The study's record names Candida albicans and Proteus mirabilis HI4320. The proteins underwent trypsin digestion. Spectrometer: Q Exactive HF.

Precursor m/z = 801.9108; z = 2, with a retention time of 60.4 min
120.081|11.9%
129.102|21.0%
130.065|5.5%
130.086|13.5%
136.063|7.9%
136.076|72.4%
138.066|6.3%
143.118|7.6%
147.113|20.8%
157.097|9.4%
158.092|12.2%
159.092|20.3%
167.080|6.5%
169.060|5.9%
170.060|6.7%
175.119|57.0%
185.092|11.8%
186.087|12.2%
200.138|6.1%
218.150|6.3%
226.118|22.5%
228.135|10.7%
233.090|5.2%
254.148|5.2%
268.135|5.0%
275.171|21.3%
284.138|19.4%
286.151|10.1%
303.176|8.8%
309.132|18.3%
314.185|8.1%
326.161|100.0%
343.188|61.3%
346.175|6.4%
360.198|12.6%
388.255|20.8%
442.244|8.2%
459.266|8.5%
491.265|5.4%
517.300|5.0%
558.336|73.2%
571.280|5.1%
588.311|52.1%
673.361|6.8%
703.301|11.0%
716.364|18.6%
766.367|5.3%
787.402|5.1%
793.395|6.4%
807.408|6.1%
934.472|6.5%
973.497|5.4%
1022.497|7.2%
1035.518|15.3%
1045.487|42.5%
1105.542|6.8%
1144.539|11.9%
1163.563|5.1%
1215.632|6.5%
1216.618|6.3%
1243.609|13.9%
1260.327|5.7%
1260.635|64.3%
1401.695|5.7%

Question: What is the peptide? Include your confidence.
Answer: WRPQTFNDVVGQR
Certainty: 99%

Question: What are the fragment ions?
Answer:
175.119,y1+ +R
303.176,y2+ +Q
360.198,y3+ +G
459.266,y4+ +V
558.336,y5+ +V
673.361,y6+ +D
787.402,y7+ +N
934.472,y8+ +F
1035.518,y9+ +T
1163.563,y10+ +Q
1260.635,y11+ +P
343.188,b2+ +WR
1045.487,b8+
1144.539,b9+ +V
1243.609,b10+ +V
158.092,y1-NH3+
286.151,y2-NH3+
442.244,y4-NH3+
326.161,b2-NH3+
793.395,p-NH3++
129.102,VG-CO internal
157.097,VG internal
186.087,GQ internal
226.118,PQ internal
703.301,PQTFND internal
120.081,immonium F
159.092,immonium W

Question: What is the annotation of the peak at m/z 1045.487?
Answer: m/z 1045.487 = b8+; the first 8 residues (WRPQTFND), charge 1+.